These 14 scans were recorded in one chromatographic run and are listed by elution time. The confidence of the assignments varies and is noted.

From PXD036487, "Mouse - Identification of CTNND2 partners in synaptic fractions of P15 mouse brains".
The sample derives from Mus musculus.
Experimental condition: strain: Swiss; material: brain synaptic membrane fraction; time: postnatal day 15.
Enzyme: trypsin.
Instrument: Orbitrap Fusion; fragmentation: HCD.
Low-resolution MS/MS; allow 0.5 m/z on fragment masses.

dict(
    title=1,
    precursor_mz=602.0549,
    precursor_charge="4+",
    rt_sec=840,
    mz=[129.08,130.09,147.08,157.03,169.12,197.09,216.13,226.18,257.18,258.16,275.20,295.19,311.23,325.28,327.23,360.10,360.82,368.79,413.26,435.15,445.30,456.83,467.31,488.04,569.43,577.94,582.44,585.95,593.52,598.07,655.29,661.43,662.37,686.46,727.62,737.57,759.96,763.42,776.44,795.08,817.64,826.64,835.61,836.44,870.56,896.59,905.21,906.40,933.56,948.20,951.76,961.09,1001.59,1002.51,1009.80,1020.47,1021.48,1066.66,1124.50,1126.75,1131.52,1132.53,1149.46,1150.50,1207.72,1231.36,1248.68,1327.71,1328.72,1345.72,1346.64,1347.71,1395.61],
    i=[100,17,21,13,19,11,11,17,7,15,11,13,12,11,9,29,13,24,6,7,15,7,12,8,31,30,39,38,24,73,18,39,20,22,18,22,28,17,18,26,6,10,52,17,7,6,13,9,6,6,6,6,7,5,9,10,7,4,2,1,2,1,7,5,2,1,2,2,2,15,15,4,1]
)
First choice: KSKS(ph)PKPVKPVEDEDDTGLQK 95%
Modified residues: phosphorylation on S4 | Monoisotopic mass: 2404.1887 Da | Matched intensity: 47% | From protein: Protocadherin 1 (Pcdh1, F7BJK1) | Order taken from the database: K3-S4, P5-K6, P7-V8, D13-E14, D16-T17
Assigned peaks: y(1)-H2O = 129.08, y(1) = 147.08, b(2) = 216.13, y(2)-H2O = 257.18, y(2)-NH3 = 258.16, y(2) = 275.20, b(3)-NH3 = 327.23, b(4)-H3PO4 = 413.26, y(4) = 445.30, parent-H3PO4^4+ = 577.94, b(15)^3+ = 582.44, y(6) = 661.43, y(6) iso1 = 662.37, y(13)^2+ = 737.57, y(20)^3+ = 759.96, y(7) = 776.44, y(15)-H2O^2+ = 826.64, y(15)^2+ = 835.61, y(17)^2+ = 948.20, b(18)^2+ = 1009.80, y(9) = 1020.47, y(9) iso1 = 1021.48, y(10)-H2O = 1131.52, y(10)-H2O iso1 = 1132.53, y(10) = 1149.46, y(10) iso1 = 1150.50, y(11) = 1248.68, y(12) = 1345.72, y(12) iso1 = 1346.64

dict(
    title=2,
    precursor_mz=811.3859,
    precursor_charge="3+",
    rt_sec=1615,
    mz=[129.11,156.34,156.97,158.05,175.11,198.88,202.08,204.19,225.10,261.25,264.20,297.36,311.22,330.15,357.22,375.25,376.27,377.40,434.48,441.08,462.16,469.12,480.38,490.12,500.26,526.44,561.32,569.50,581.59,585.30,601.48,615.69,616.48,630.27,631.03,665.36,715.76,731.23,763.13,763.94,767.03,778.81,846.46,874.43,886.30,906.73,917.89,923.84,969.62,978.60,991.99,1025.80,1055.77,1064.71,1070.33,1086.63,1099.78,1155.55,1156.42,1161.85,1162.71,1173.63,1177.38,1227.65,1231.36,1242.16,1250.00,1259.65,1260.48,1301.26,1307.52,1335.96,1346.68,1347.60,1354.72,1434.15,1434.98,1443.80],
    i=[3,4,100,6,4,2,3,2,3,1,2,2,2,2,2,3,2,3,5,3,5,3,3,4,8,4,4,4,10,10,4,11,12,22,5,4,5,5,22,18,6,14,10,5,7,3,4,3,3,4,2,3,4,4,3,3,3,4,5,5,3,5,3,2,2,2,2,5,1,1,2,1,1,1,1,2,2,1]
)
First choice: HSTASNSSNLSSPPSPIS(ph)PQKTK 85% or HSTASNSSNLSSPPS(ph)PISPQKTK 5%
Modified residues: phosphorylation on S18 | Monoisotopic mass: 2431.1380 Da | Matched intensity: 31% | From protein: Serine/threonine-protein kinase MRCK alpha (Cdc42bpa, Q3UU96) | Order taken from the database: H1-S2, T3-S7, S8-N9, P13-S15, P16-S18, P19-T22
Assigned peaks for the leading candidate: y(1)-H2O = 129.11, b(2) = 225.10, b(10)^2+ = 500.26, y(11)-H3PO4^2+ = 581.59, y(5) = 601.48, y(11)^2+ = 630.27, b(22)^3+ = 763.13, parent-H3PO4^3+ = 778.81, y(16)^2+ = 874.43, b(9) = 886.30, y(19)-H3PO4^2+ = 969.62, y(8) = 978.60, y(21)-H3PO4^2+ = 1055.77, y(10)-H3PO4 = 1064.71, b(11) = 1086.63, b(12)-H2O = 1155.55, y(11)-H3PO4 = 1161.85, b(12) = 1173.63, y(11) = 1259.65, y(11) iso1 = 1260.48, y(12) = 1346.68, y(12) iso1 = 1347.60

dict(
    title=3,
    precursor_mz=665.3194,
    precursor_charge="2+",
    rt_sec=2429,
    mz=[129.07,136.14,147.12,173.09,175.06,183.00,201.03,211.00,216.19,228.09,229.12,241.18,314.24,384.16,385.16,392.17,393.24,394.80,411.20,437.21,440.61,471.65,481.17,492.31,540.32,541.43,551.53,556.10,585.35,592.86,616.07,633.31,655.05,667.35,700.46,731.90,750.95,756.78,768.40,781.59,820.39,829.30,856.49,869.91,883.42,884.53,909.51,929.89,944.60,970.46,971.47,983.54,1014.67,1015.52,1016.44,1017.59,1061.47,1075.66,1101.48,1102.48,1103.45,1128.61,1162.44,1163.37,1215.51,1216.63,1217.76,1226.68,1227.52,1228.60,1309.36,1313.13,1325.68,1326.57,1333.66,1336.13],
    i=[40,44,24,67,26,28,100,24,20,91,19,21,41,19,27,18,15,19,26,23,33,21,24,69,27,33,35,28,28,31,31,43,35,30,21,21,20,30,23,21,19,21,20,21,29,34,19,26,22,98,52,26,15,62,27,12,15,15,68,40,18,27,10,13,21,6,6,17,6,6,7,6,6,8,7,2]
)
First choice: LNMSDLDEHVR via the M+1 peak 99%
Modified residues: none | Monoisotopic mass: 1327.6190 Da | Matched intensity: 27% | From protein: AMP deaminase 3 (Ampd3, O08739) | Order taken from the database: L6-D7, H9-V10
Assigned peaks: y(1) = 175.06, b(2)-NH3 = 211.00, b(2) = 228.09, y(3) = 411.20, y(4) = 540.32, y(9)^2+ = 551.53, y(6) = 768.40, y(7) = 883.42, y(8) = 970.46, y(8) iso1 = 971.47, y(9) = 1101.48, y(9) iso1 = 1102.48, y(10) = 1215.51, y(10) iso1 = 1216.63

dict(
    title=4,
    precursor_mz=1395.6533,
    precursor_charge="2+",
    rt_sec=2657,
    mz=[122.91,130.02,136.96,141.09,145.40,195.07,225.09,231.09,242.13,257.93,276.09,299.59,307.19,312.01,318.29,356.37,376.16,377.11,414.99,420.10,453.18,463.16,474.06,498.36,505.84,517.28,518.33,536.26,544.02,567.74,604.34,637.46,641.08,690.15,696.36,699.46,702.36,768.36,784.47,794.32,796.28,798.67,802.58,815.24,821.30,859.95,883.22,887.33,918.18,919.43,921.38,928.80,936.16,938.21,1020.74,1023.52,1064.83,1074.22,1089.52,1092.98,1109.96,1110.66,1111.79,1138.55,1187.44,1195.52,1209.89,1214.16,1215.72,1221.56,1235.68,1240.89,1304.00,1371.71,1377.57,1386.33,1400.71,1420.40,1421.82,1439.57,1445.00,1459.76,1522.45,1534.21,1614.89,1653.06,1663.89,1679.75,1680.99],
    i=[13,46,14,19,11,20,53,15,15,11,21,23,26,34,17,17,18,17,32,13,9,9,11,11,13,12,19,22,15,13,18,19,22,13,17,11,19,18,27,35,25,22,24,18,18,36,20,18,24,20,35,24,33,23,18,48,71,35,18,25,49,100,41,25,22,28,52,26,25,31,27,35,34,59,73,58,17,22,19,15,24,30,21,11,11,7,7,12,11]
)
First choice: SHSTGGLQDTGNQSPLVSPSAMSSSATGK via the M+1 peak 65% or SHSTGGLQDTGN(deam)QSPLVSPSAMSSSATGK 10%
Assigned peaks for the leading candidate: b(2) = 225.09, b(3) = 312.01, y(4) = 376.16, y(5) = 463.16, y(7) = 637.46, y(8) or b(8) = 768.36, b(9) = 883.22, y(11) = 1023.52, y(12) = 1110.66, y(12) iso1 = 1111.79, b(12)-NH3 = 1138.55, y(13) = 1209.89, parent-H2O^2+ = 1386.33, b(17) = 1679.75

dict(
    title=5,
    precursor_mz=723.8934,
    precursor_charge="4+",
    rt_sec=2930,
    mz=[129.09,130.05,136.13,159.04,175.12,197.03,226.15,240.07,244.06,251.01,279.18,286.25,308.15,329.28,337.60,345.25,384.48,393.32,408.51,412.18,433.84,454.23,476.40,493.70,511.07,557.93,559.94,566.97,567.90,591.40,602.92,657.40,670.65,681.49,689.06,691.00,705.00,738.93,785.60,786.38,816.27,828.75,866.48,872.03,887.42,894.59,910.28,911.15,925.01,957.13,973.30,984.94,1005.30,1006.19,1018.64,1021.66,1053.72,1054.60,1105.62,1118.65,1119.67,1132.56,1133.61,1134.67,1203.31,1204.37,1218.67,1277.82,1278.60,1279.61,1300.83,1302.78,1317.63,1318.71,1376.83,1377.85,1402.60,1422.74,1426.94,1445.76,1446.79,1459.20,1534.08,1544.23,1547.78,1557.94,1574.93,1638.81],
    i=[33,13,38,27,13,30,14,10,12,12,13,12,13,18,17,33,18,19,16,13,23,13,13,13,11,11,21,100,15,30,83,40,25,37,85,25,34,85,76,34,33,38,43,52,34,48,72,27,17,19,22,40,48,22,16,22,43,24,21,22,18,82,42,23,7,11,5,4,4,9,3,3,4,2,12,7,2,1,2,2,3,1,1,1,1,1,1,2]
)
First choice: no peptide assigned

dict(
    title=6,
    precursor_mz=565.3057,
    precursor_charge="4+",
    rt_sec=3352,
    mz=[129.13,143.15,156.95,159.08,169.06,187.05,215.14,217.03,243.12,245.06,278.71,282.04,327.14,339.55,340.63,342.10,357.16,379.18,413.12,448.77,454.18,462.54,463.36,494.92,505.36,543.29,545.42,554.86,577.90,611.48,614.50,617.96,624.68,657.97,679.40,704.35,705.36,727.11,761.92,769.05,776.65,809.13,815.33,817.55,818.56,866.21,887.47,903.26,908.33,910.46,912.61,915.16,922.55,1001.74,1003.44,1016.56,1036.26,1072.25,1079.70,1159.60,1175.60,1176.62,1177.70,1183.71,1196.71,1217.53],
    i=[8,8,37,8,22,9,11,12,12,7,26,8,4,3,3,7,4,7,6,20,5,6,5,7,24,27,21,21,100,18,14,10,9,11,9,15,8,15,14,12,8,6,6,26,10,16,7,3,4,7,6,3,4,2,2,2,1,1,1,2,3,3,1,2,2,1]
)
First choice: DEPALPPEGELVLPKDQRPR via the M+2 peak 99%
Modified residues: none | Monoisotopic mass: 2255.1910 Da | Matched intensity: 56% | From protein: NHS-like protein 2 (Nhsl2, B1AXH1) | Order taken from the database: D1-E2, G9-E10, P14-D16, R18-R20
Assigned peaks: y(1)-H2O = 156.95, y(3)^2+ = 215.14, a(2) = 217.03, b(2) = 245.06, y(4)^2+ = 278.71, b(3) = 342.10, b(4) = 413.12, y(7)^2+ = 448.77, y(8)^2+ = 505.36, y(14)^3+ = 545.42, y(9)^2+ = 554.86, y(15)^3+ = 577.90, y(10)^2+ = 611.48, b(12)^2+ = 624.68, y(12)^2+ = 704.35, y(13)^2+ = 769.05, y(14)^2+ = 817.55, y(15)^2+ = 866.21, b(17)^2+ = 915.16, y(16)^2+ = 922.55

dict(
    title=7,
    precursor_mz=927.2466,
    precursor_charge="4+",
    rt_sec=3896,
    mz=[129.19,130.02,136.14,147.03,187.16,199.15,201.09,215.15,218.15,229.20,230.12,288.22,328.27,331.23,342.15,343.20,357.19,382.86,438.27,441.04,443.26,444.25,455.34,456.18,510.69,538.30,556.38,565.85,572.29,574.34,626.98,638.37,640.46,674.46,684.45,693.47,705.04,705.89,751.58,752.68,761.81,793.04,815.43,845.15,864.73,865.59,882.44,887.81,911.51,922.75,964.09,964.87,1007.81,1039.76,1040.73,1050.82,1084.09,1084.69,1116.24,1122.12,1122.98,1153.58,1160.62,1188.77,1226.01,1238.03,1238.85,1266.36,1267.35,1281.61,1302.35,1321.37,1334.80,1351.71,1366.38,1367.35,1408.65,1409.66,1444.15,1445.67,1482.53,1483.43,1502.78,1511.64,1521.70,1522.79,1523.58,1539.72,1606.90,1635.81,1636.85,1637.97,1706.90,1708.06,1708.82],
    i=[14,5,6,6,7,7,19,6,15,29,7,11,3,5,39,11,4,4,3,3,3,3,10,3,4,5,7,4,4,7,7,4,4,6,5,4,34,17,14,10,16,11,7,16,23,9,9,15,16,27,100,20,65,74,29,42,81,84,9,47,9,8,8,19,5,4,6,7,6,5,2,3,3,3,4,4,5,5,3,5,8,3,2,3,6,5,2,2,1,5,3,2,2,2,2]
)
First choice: DILITQMGTAQGVGLKPGPVPEPGAEPHRATPAELR via the M+2 peak 99%
Modified residues: none | Monoisotopic mass: 3702.9516 Da | Matched intensity: 54% | From protein: Protein bassoon (Bsn, O88737) | Order taken from the database: D1-I2, G8-T9, G12-V13, L15-K16, P17-V20, P21-E22, P23-G24, A25-E26, H28-E34, L35-R36
Assigned peaks: a(2) = 201.09, b(2) = 229.20, y(2) = 288.22, b(3) = 342.15, b(4) = 455.34, b(4) iso1 = 456.18, b(5)-H2O = 538.30, b(5) = 556.38, y(10)^2+ = 574.34, y(12)^2+ = 674.46, b(6) = 684.45, y(14)^2+ = 751.58, y(23)^3+ = 793.04, b(7) = 815.43, y(25)^3+ = 845.15, y(16)^2+ = 864.73, b(18)-H2O^2+ or b(18)-NH3^2+ = 882.44, y(26)^3+ = 887.81, y(27)^3+ = 911.51, y(29)^3+ = 964.09, y(30)^3+ = 1007.81, y(20)^2+ = 1039.76, y(9) = 1050.82, y(32)^3+ = 1084.09, y(34)-H2O^3+ = 1153.58, y(22)^2+ = 1160.62, y(23)^2+ = 1188.77, y(27)^2+ = 1366.38, y(29)^2+ = 1445.67

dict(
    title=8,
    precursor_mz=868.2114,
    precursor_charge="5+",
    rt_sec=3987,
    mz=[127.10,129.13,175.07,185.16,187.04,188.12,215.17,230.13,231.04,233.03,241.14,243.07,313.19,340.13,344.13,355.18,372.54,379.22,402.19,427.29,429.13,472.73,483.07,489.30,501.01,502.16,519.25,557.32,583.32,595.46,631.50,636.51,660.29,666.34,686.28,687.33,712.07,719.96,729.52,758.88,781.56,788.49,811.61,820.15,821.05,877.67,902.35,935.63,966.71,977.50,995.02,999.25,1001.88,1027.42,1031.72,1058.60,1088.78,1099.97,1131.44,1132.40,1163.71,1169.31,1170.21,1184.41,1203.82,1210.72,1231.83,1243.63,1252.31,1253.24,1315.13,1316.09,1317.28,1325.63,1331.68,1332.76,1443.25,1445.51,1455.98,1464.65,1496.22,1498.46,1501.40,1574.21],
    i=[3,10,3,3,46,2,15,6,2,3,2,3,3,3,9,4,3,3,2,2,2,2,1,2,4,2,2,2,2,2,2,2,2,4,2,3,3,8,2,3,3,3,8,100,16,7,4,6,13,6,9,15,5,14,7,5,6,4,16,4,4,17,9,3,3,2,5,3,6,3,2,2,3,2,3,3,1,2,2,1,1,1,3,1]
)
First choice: DVEMGNSVIEENEMKKPYQLIAQDNEPEKPVADSETKM via the M+1 peak 80% or DVEMGNSVIEENEMKKPYQLIAQDN(deam)EPEKPVADSETKM 5%
From protein: Excitatory amino acid transporter 1 (Slc1a3, P56564)
Assigned peaks for the leading candidate: a(2) = 187.04, b(2) = 215.17, b(3) = 344.13, y(3) = 379.22, y(5) = 595.46, y(12)^2+ = 666.34, y(7) = 781.56, y(9) = 977.50, y(29)^3+ = 1131.44, y(30)^3+ = 1169.31, y(22)^2+ = 1252.31, y(12) = 1331.68, y(12) iso1 = 1332.76

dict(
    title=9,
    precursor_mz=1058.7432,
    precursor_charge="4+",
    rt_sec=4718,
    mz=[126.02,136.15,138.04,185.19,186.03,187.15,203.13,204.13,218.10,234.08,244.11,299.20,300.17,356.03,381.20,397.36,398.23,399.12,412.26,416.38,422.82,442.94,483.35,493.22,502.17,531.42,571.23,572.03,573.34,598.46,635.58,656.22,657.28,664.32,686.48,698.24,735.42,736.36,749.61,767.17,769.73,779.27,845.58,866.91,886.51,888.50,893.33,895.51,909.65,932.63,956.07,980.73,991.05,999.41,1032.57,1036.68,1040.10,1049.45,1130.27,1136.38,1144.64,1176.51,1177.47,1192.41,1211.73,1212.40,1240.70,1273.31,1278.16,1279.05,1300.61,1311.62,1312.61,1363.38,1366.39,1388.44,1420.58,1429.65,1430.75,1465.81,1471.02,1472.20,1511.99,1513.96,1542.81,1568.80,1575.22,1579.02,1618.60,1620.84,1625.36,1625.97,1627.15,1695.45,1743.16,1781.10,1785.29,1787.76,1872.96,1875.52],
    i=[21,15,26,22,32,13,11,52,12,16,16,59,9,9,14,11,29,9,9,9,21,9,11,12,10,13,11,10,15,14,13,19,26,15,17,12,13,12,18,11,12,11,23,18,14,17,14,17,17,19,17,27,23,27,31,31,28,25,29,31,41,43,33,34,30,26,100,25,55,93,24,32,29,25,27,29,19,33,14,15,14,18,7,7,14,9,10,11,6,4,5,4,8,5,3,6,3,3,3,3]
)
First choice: NALVLSGGEGYIDFRIGDGEDDETEECAGDVNQTKPSLSK via the M+3 peak 98%
Modified residues: none | Monoisotopic mass: 4227.9390 Da | Matched intensity: 28% | Order taken from the database: N1-A2, G8-D13, F14-D18, G19-E20, D21-E23, T24-N32, Q33-K35, P36-L38, S39-K40
Assigned peaks: Imm-Y = 136.15, b(2) = 186.03, y(2) = 234.08, b(3) = 299.20, b(4)-NH3 or y(7)^2+ = 381.20, b(4) = 398.23, b(4) iso1 = 399.12, a(5) = 483.35, b(5)-H2O = 493.22, y(5) = 531.42, b(6) = 598.46, y(8) = 888.50, b(20)^2+ = 1032.57, y(22)^2+ = 1176.51, y(33)^3+ = 1192.41, b(23)^2+ = 1212.40, y(35)^3+ = 1240.70, y(36)^3+ = 1278.16, y(27)^2+ = 1471.02, y(33)^2+ = 1787.76

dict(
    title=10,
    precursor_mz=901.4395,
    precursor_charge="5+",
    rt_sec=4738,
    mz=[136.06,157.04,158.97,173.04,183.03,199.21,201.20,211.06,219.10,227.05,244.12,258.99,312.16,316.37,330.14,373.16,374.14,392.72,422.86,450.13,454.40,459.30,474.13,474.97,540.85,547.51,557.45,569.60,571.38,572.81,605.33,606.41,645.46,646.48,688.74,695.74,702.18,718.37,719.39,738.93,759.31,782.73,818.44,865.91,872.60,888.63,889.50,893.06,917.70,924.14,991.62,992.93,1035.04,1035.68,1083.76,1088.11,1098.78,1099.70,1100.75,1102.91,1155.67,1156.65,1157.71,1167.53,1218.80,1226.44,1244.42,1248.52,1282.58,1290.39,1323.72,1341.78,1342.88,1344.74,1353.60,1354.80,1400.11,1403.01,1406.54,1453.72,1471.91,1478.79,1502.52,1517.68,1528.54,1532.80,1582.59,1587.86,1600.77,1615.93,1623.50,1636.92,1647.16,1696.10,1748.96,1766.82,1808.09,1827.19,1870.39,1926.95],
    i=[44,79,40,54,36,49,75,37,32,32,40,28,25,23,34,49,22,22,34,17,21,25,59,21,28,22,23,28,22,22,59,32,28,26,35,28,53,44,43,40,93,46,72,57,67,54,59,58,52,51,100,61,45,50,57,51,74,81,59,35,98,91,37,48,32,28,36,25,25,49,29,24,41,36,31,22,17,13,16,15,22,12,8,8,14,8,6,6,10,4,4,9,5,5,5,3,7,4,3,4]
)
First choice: VCSLLEDWRGLLQDALMQCQEFHEMSHALLLMLENIDR via the M+3 peak 85%
Modified residues: none | Monoisotopic mass: 4499.1568 Da | Matched intensity: 17% | From protein: Nesprin-1 (Syne1, Q6ZWR6) | Order taken from the database: V1-E6, D7-L16, M17-C19, Q20-E21, E24-M25, S26-M32, L33-R38
Assigned peaks: y(1)-H2O = 157.04, Imm-W = 158.97, b(5)^2+ or y(4)^2+ = 258.99, b(6) = 645.46, y(6) = 759.31, y(15)^2+ = 893.06, b(25)^3+ = 992.93, y(17)^2+ = 1035.04, b(19)^2+ = 1088.11, y(11)-H2O = 1282.58, b(22)^2+ = 1290.39, y(22)^2+ = 1344.74, b(27)^2+ or a(14) = 1600.77, y(15)-H2O = 1766.82, b(17)-NH3 = 1926.95

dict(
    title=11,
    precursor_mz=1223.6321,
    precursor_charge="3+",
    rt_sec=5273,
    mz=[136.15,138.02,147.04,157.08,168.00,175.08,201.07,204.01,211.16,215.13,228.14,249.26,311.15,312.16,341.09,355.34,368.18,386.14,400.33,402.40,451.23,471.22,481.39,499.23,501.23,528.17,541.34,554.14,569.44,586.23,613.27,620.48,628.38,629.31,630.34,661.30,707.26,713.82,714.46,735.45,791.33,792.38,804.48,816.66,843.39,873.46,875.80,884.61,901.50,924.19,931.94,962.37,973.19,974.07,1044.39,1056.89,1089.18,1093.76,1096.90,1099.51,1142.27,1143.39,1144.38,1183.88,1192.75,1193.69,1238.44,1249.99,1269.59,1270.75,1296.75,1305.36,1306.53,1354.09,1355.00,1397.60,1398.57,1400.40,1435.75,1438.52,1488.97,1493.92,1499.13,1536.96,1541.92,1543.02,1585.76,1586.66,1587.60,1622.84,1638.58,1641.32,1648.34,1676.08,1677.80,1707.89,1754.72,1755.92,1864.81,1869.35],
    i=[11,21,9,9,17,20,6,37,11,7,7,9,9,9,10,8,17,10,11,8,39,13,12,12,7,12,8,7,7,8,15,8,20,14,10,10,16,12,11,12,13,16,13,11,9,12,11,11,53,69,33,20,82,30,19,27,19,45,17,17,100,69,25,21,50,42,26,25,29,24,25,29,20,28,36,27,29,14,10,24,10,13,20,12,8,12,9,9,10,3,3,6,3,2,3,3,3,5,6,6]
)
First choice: ALGGSLSSSDSPLLTPLQPGARS(ph)PQAAQPPPPLPGAR 60%
Assigned peaks: a(2) or y(1)-H2O = 157.08, y(1) = 175.08, y(4)^2+ = 201.07, y(2)-H2O = 228.14, b(5)-H2O = 368.18, b(5) = 386.14, y(4) = 400.33, y(9)^2+ = 451.23, b(6) = 499.23, b(7) = 586.23, y(7) = 707.26, y(8) = 804.48, y(9) = 901.50, y(19)-H3PO4^2+ or y(18)^2+ = 924.19, b(11) = 962.37, y(19)^2+ = 973.19, y(21)^2+ = 1093.76, y(22)^2+ = 1142.27, y(23)^2+ = 1192.75, b(25)^2+ = 1249.99, y(26)^2+ = 1354.09, y(27)^2+ = 1397.60, y(29)^2+ = 1499.13, y(31)-H3PO4^2+ = 1536.96, y(31)^2+ = 1585.76, b(18)-NH3 = 1707.89

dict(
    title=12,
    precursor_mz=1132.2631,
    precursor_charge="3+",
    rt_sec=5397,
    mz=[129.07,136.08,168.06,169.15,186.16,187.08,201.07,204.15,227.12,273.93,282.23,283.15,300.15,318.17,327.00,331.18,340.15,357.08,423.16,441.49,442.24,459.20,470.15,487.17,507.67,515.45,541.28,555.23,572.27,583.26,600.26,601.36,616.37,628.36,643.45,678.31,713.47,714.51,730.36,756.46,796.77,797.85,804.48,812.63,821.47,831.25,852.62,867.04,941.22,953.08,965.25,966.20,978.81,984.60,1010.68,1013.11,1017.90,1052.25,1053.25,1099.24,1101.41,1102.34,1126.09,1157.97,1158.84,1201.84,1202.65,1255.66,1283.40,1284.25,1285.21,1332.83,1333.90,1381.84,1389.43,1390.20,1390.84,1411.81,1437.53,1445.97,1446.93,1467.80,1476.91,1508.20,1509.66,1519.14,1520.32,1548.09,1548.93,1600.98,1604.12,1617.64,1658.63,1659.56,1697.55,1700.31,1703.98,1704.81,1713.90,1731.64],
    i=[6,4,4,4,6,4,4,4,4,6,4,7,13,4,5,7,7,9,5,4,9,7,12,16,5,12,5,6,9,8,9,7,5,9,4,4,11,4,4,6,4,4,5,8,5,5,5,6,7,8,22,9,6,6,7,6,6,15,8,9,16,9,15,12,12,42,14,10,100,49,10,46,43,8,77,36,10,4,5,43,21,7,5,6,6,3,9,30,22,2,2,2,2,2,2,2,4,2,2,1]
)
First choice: NGQGFILVYSLVNQQSFQDIKPMRDQIVR via the M+1 peak 99%
Modified residues: none | Monoisotopic mass: 3392.7663 Da | Matched intensity: 48% | From protein: Ras-related protein Rap-2c (Rap2c, Q8BU31) | Order taken from the database: N1-Q3, N13-Q15, S16-D19, I20-D25, Q26-R29
Assigned peaks: Imm-Y = 136.08, b(3)-H2O = 282.23, b(3)-NH3 = 283.15, b(3) = 300.15, b(4)-NH3 = 340.15, b(4) = 357.08, b(5)-NH3 = 487.17, y(4) = 515.45, y(9)^2+ or y(14)-H2O^3+ = 572.27, b(6)-NH3 = 600.26, y(10)^2+ = 628.36, b(7)-NH3 = 713.47, b(7)-NH3 iso1 = 714.51, b(7) = 730.36, y(14)^2+ = 867.04, y(17)^2+ = 1052.25, y(18)^2+ = 1101.41, parent-H2O^3+ = 1126.09, y(19)^2+ = 1157.97, y(20)^2+ = 1201.84, y(10) = 1255.66, y(21)^2+ = 1283.40, y(22)^2+ = 1332.83, y(23)^2+ = 1389.43, y(24)^2+ = 1445.97, y(26)^2+ = 1548.09

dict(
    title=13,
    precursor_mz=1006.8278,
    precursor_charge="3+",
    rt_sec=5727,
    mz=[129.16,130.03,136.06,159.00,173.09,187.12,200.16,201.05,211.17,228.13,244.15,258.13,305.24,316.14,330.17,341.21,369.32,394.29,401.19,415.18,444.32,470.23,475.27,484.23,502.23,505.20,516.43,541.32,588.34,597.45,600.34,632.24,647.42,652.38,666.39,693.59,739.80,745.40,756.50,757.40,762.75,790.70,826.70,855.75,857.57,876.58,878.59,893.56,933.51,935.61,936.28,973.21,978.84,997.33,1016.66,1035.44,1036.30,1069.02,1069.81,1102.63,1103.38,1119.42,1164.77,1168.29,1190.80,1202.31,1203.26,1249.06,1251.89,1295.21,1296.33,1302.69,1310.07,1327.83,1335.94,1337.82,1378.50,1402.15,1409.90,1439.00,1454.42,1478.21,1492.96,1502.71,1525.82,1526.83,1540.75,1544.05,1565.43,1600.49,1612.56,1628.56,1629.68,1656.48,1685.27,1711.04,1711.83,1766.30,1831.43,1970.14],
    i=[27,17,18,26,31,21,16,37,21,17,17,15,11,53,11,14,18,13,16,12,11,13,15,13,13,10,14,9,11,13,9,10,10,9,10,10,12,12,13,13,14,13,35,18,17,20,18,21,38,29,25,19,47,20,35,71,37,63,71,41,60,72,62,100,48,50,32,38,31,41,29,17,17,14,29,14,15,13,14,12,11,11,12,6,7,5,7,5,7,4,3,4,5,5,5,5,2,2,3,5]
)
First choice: SLDISVWDYDIGKSNDYIGGCQLGISAK via the M+1 peak 90%
Modified residues: none | Monoisotopic mass: 3016.4488 Da | Matched intensity: 24% | From protein: Rabphilin-3A (Rph3a, P47708) | Order taken from the database: S1-L2, D8-I11, G12-K13, N15-I18, G20-Q22, G24-I25, S26-K28
Assigned peaks: y(1)-H2O = 129.16, Imm-Y = 136.06, Imm-W = 159.00, a(2) = 173.09, y(2)-H2O = 200.16, b(2) = 201.05, y(3) = 305.24, b(3) = 316.14, y(5) = 475.27, b(5) = 516.43, y(6) = 588.34, y(21)^3+ = 739.80, b(14)^2+ = 790.70, y(17)^2+ = 855.75, y(9) = 876.58, y(10) = 933.51, y(22)^2+ = 1202.31, y(23)^2+ = 1251.89, y(24)^2+ = 1295.21, y(15) = 1525.82, y(15) iso1 = 1526.83, y(17) = 1711.04

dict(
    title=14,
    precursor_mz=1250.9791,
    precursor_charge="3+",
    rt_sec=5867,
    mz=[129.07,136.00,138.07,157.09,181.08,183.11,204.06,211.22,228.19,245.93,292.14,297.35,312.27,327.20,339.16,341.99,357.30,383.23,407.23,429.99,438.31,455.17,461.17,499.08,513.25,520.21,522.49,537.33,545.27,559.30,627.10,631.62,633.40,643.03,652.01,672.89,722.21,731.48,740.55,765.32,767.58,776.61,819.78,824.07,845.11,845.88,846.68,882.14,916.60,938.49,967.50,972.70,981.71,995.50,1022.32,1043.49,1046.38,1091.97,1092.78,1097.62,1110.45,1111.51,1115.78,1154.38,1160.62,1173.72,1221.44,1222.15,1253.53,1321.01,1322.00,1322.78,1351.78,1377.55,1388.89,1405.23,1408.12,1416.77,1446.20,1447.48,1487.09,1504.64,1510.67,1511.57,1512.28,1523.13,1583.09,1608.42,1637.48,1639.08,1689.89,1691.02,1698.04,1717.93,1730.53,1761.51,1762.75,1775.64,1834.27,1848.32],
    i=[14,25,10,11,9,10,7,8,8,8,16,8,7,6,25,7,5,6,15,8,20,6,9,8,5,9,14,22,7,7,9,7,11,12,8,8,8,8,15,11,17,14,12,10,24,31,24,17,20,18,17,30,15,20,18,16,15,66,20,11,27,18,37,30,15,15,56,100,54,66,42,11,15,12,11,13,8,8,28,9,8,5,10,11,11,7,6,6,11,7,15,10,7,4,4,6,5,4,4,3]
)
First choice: YQDAPGVEHIPVVQ(deam)IDLSVPLKVPGMPMSDQYVK 40% or YQDAPGVEHIPVVQIDLSVPLKVPGMPMSDQYVK via the M+1 peak 25%
Assigned peaks for the leading candidate: y(1)-H2O = 129.07, Imm-Y = 136.00, y(2)-H2O = 228.19, b(2) = 292.14, b(3) = 407.23, b(4)-NH3 = 461.17, b(9)^2+ = 499.08, y(4)-NH3 = 520.21, y(4) = 537.33, y(11)^2+ = 627.10, y(6)-NH3 = 722.21, b(7) = 731.48, y(13)^2+ = 740.55, y(15)^2+ = 845.88, b(16)^2+ = 882.14, y(17)^2+ or b(17)^2+ = 938.49, y(8) = 967.50, y(18)^2+ = 995.50, y(30)^3+ = 1091.97, b(10) = 1110.45, b(10) iso1 = 1111.51, y(31)^3+ = 1115.78, y(21)^2+ = 1173.72, y(24)^2+ = 1321.01, y(12) = 1351.78, y(26)^2+ = 1446.20, y(27)^2+ = 1510.67, y(30)^2+ = 1637.48, y(15) = 1689.89, y(15) iso1 = 1691.02, y(32)^2+ = 1730.53